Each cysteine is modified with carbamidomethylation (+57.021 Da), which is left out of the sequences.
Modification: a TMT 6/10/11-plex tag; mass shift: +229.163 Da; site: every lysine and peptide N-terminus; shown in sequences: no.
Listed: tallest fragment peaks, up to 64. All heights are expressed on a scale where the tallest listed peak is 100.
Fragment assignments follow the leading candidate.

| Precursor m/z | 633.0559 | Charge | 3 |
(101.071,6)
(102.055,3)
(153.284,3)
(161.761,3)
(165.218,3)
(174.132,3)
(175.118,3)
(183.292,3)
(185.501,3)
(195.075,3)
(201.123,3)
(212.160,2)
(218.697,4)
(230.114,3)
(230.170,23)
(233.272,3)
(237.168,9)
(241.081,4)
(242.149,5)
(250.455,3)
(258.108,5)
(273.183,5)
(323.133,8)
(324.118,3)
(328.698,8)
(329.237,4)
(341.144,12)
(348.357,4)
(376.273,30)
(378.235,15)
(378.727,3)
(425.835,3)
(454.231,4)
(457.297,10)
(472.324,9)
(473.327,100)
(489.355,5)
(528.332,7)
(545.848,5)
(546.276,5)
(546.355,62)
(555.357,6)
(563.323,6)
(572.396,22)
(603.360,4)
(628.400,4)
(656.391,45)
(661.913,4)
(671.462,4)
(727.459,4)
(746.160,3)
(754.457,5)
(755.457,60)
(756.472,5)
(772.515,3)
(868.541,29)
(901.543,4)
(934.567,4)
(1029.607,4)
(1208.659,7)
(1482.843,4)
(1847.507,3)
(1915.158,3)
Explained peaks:
101.071	Imm-Q
102.055	Imm-E
201.123	internal-TV
230.114	internal-QE-CO
230.170	tag ion
237.168	y2++
242.149	internal-IQ
258.108	internal-QE
329.237	b1+
376.273	y1+
457.297	b2+
473.327	y2+
528.332	b3+
572.396	y3+
656.391	b4+
671.462	y4+
727.459	a5+
755.457	b5+
772.515	y5+
868.541	b6+
901.543	y6+
1029.607	y7+
Proposed peptide: VQAQVIQETVVPK (0.99)
Formula: C80[13C]8H151N19[15N]2O24; Error: +0.5 ppm; Bond coverage: 12 of 12; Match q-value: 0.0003; Precursor neutral mass: 1896.146 Da; Residues whose order the peaks leave open: none

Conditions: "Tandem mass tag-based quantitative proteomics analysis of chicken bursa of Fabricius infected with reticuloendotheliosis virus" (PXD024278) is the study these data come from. The origin of the sample is Gallus gallus. Conditions of this sample: strain: specific-pathogen-free chicken; material: bursa of Fabricius; fraction: 5. The sample was digested using trypsin. MS/MS on Q Exactive Plus, fragmentation by HCD.